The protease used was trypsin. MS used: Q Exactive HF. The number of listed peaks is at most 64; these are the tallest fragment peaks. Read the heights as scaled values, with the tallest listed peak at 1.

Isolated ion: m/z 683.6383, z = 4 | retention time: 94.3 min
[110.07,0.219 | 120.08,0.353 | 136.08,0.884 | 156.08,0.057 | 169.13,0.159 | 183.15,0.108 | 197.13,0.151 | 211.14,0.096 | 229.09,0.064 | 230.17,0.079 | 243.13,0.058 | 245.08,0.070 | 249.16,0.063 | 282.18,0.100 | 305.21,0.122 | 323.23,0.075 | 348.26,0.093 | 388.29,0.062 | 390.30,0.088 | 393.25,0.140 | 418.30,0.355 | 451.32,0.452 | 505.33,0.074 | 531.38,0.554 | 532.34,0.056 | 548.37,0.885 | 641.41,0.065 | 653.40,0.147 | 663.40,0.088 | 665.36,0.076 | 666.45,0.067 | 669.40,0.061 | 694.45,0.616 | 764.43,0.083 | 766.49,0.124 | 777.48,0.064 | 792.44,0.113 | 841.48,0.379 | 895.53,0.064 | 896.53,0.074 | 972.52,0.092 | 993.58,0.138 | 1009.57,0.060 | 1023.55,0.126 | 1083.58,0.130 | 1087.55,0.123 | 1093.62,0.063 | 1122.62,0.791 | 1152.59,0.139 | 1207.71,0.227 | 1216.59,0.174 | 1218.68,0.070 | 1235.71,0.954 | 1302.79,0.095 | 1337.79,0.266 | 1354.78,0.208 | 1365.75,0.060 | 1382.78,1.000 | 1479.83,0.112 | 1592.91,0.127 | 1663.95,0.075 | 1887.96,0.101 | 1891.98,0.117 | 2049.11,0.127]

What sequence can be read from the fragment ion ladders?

With a charge of 4+, the precursor at m/z 683.6383 amounts to 2730.524 Da as a neutral molecule.

y series, reading in from the C-terminus, initial value water plus a proton (19.018):
y1 451.32: +432.30 = K(+304.21)
y2 548.37: +97.05 = P
y3 663.40: +115.03 = D
y4 792.44: +129.04 = E
Delta (MH+ - last y): 1939.09 = a gap (residues unknown)

b series, reading in from the N-terminus, initial value a proton (1.007):
b2 532.34: +531.33 = maybe A + R, or L/I + N, or Q + V, after taking off the terminal +304.21; order not shown
b3 669.40: +137.06 = H
b? 993.58: +324.18 = a gap (residues unknown)
b? 1122.62: +129.04 = E
b? 1235.71: +113.09 = L/I
b? 1382.78: +147.07 = F
b? 1479.83: +97.05 = P
b? 1592.91: +113.08 = L/I
b? 1663.95: +71.04 = A

From b 1663.95, y 792.44 and the neutral mass: 276.15 = maybe L/I + Y; order not shown

What the steps support is [gap 531.33]H[gap 324.18]ELFPLA[gap 276.15]EDPK[TMTpro]; they leave the rest open. Each L may be isoleucine.

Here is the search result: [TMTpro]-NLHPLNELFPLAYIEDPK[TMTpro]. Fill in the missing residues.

[TMTpro]-NL accounts for the 531.33 gap (calc. 531.334).
PLN accounts for the 324.18 gap (calc. 324.180).
YI accounts for the 276.15 gap (calc. 276.147).
Peptide mass: 2730.524 Da (calculated).

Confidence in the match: 99%
Matched peaks:
ion	m/z
imm(H)	110.07
imm(F)	120.08
imm(Y)	136.08
internal PL-CO	183.15
internal PL	211.14
internal EL	243.13
internal ED	245.08
internal PLA	282.18
intact tag	305.21
y1	451.32
b2	532.34
y2	548.37
a3	641.41
y3	663.40
b3	669.40
y4	792.44
b6	993.58
y15-NH3++	1023.55
b16-H2O++	1083.58
b7	1122.62
a8	1207.71
b8-NH3	1218.68
b8	1235.71
a9	1354.78
b9-NH3	1365.75
b9	1382.78
b10	1479.83
b11	1592.91
b12	1663.95